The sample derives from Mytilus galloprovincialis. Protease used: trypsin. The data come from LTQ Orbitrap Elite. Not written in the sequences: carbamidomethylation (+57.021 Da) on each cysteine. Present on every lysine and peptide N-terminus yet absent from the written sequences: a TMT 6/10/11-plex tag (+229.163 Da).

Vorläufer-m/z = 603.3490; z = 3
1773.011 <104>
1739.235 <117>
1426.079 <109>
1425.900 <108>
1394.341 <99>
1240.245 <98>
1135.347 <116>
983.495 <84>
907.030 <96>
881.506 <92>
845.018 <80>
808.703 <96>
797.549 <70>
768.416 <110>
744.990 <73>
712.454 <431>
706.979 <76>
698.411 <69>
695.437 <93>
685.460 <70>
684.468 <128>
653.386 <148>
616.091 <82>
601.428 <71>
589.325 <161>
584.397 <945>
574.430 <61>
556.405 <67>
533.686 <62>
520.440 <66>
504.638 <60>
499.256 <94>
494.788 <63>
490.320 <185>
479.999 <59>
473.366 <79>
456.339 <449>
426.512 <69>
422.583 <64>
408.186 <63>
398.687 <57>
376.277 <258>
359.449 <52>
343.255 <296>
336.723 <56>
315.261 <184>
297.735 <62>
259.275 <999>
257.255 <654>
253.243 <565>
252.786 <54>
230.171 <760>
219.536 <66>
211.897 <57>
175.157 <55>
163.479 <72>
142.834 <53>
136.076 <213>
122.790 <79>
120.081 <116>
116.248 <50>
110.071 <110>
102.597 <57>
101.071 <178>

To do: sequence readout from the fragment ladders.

The precursor appears at m/z 603.3490 with charge 3+; its neutral mass is 1807.025 Da.

From the C-terminus, the y series, with water plus one proton (19.018) as its origin:
y1 376.277: +357.259 = K(+229.16)
y2 490.320: +114.043 = N
y3 653.386: +163.066 = Y
y4 768.416: +115.030 = D
y6 983.495: +215.079 = a gap that fits N + T, or Q + S (order open)
Step from the last y ion to MH+: 824.54 = residues not identified by this step

b ions read from the N-terminal end; the starting point is a proton (1.007):
b1 343.255: +342.248 = L/I with the terminal +229.16
b2 456.339: +113.084 = L/I
b3 584.397: +128.058 = Q
b4 712.454: +128.057 = Q

From b 712.454, y 983.495 and the neutral mass: 113.09 = L/I

Putting the steps together: LLQQL<215.079>DYNK. This is not a full sequence. Leu and Ile weigh the same, so both are written L.

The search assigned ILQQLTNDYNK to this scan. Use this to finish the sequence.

TN accounts for the 215.079 gap (calc. 215.091).
The peptide's calculated mass is 1807.025 Da.

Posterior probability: 0.99
Fragment assignments: [(101.071, "Imm-Q"), (136.076, "Imm-Y"), (230.171, "cleaved tag"), (315.261, "a_1"), (343.255, "b_1"), (376.277, "y_1"), (456.339, "b_2"), (490.320, "y_2"), (556.405, "a_3"), (584.397, "b_3"), (653.386, "y_3"), (695.437, "b_4-NH3"), (712.454, "b_4"), (768.416, "y_4"), (983.495, "y_6")]